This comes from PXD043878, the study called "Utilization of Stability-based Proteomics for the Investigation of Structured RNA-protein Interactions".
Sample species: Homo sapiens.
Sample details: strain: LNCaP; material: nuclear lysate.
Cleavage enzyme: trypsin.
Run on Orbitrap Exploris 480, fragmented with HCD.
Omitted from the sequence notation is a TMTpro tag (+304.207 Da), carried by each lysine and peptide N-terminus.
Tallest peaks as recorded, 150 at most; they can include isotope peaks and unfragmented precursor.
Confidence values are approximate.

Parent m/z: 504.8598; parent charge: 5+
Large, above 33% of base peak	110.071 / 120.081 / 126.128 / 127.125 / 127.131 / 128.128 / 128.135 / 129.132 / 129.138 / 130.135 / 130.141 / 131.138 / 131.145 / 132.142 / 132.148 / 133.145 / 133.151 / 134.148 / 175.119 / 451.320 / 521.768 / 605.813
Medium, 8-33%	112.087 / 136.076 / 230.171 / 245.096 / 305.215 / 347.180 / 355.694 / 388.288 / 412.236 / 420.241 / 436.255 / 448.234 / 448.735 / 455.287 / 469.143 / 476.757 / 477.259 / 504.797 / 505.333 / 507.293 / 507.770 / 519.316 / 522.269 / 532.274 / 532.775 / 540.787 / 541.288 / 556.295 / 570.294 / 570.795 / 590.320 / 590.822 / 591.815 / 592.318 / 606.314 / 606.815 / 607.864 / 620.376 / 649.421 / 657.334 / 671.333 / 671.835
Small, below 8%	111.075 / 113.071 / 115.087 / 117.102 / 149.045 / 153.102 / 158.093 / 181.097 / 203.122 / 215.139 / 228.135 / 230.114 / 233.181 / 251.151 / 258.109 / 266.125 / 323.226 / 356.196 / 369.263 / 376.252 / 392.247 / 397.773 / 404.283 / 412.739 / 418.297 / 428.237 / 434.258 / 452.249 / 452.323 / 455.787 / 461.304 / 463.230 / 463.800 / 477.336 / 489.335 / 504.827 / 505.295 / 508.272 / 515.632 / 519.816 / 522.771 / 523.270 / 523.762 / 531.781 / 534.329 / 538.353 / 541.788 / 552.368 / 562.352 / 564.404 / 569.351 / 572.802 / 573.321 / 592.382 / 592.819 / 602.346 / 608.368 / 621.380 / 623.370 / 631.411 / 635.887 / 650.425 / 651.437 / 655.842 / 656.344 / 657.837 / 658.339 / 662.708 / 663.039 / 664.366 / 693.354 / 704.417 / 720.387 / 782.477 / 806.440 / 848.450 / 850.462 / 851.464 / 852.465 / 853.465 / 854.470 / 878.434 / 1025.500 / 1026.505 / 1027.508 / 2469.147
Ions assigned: {"175.119": "y1", "573.321": "y5", "355.694": "y6^2+", "412.236": "y7^2+", "476.757": "y8^2+", "540.787": "y9^2+", "590.320": "y10^2+", "655.842": "y11^2+", "420.241": "b1", "448.234": "b5^2+", "521.768": "b6^2+", "570.294": "b7^2+", "605.813": "b8^2+", "671.333": "b9^2+", "158.093": "y1-NH3", "428.237": "y4-NH3", "556.295": "y5-NH3", "693.354": "y6-NH3", "347.180": "y6-NH3^2+", "806.440": "y7-NH3", "531.781": "y9-H2O^2+", "532.274": "y9-NH3^2+", "878.434": "b5-NH3", "1025.500": "b6-NH3", "392.247": "a1", "228.135": "int. VQ", "230.114": "int. QE-CO", "251.151": "int. LH", "258.109": "int. QE", "266.125": "int. HQ", "110.071": "Imm-H", "112.087": "Imm-R-NH3", "120.081": "Imm-F", "305.215": "whole tag", "126.128": "reporter ion", "127.125": "reporter ion", "127.131": "reporter ion", "128.128": "reporter ion", "128.135": "reporter ion", "129.132": "reporter ion", "129.138": "reporter ion", "130.135": "reporter ion", "130.141": "reporter ion", "131.138": "reporter ion", "131.145": "reporter ion", "132.142": "reporter ion", "132.148": "reporter ion", "133.145": "reporter ion", "133.151": "reporter ion", "134.148": "reporter ion", "111.075": "Imm-H iso1", "356.196": "y6^2+ iso1", "412.739": "y7^2+ iso1", "448.735": "b5^2+ iso1", "477.259": "y8^2+ iso1", "522.269": "b6^2+ iso1", "522.771": "b6^2+ iso2", "532.775": "y9-NH3^2+ iso1", "541.288": "y9^2+ iso1", "541.788": "y9^2+ iso2", "570.795": "b7^2+ iso1", "590.822": "y10^2+ iso1", "606.314": "b8^2+ iso1", "606.815": "b8^2+ iso2", "656.344": "y11^2+ iso1", "671.835": "b9^2+ iso1", "1026.505": "b6-NH3 iso1", "1027.508": "b6-NH3 iso2"}
Assignment: DGFRDFPAMVQELHQGGRR
Certainty: high
Also possible: none
Mods: only the fixed ones
Elemental formula: C103[13C]7H171N33[15N]2O31S
Mass error: -6.0 ppm
Share of listed intensity explained: 72%
Backbone bonds with an ion: 12 of 18
Precursor neutral mass: 2519.263 Da
Order not fixed by the main ion series: G2-D5, Q15-R18